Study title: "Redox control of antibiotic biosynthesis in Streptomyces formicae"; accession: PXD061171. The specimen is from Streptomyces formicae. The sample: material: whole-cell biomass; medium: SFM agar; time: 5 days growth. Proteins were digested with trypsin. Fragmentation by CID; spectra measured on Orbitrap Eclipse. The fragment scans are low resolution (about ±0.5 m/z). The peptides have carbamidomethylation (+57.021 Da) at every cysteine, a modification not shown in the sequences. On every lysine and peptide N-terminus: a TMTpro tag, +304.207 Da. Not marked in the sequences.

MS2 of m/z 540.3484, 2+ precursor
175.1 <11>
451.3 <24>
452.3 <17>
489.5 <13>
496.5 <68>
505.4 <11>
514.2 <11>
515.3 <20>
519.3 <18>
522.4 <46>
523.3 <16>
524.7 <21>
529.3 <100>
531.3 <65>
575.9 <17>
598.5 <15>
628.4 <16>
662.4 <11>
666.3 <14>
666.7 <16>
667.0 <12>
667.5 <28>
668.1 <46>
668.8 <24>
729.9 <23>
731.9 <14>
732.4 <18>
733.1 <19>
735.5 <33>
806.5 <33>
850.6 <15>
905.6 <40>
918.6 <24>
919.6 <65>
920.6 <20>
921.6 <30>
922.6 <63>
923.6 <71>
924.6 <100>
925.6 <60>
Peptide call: FLGIAVR (0.90)
Molecular formula: C45[13C]7H87N11[15N]2O11 | Precursor error: -0.1 ppm | Backbone bonds with an ion: 5 of 6 | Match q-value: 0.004 | Protein match: NTP pyrophosphohydrolase (KY5_1067, A0A291Q3M0) | Residues: 85-91 | Protein's organism: Streptomyces formicae | Measured neutral mass: 1078.682 Da | Stretches of unproven order: G3-I4
Annotated peaks: 175.1 [y(1) +R] | 515.3 [y(5)] | 628.4 [y(6) +L] | 735.5 [b(4)] | 806.5 [b(5) +A] | 905.6 [b(6) +V] | 531.3 [precursor-H2O^2]